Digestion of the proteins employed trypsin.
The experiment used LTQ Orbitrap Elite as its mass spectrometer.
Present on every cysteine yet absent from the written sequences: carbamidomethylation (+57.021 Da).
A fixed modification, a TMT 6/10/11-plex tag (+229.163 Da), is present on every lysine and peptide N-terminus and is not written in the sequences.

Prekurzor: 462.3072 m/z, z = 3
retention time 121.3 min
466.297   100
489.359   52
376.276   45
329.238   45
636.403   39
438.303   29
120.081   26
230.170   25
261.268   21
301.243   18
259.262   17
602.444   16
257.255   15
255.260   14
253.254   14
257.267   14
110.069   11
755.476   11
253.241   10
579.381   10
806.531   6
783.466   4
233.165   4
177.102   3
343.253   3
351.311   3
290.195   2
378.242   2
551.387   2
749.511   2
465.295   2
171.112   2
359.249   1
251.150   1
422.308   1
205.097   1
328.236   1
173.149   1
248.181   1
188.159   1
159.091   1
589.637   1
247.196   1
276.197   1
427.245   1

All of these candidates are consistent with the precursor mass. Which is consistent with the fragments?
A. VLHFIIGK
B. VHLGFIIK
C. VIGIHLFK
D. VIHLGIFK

Answer: B
How many b and y ions match? 5 for A, 11 for B, 2 for C and 5 for D.

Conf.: very high, 99%
Explained peaks:
ion	m/z
immonium H	110.07
immonium F	120.08
internal-LG	171.11
internal-GF-CO	177.10
internal-GF	205.10
tag ion	230.17
internal-HL	251.15
b(3)++	290.20
a(1)	301.24
b(1)	329.24
y(1)-NH3	359.25
y(1)	376.28
a(2)	438.30
b(2)	466.30
y(2)	489.36
a(3)	551.39
b(3)	579.38
y(3)	602.44
b(4)	636.40
y(4)	749.51
a(5)	755.48
b(5)	783.47
y(5)	806.53